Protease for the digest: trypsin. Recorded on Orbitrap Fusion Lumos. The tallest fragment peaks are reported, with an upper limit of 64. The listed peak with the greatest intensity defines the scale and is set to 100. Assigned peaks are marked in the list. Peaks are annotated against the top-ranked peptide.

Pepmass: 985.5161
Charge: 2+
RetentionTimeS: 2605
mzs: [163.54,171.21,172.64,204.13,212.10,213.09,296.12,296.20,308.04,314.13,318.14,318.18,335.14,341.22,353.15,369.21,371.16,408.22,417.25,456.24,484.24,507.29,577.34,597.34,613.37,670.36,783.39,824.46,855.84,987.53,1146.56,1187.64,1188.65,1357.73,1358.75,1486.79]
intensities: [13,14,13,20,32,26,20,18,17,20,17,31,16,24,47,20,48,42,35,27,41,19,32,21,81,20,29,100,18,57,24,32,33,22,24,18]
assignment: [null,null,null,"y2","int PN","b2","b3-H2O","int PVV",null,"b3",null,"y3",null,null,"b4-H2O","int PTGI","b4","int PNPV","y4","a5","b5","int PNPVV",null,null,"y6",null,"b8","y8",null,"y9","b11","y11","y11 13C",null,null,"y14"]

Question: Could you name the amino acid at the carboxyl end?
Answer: Residue: lysine (K).

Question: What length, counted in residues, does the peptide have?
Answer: Number of residues: 19.

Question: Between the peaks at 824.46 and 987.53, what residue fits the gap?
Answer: The gap comes to 163.07. The residue that fits is tyrosine (Y), residue mass 163.06.

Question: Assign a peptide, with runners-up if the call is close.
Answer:
1. DPTGIEGLSLYPNPVVNGK, probability 0.99

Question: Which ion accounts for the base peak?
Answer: Peak at m/z 824.46, assigned y8: the last 8 residues (PNPVVNGK), charge 1+.

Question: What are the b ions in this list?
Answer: b2, b3, b4, b5, b8 and b11.

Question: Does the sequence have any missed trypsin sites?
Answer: The peptide contains none.

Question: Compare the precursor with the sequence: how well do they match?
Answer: Theoretical m/z 985.5151; mass error +1.0 ppm.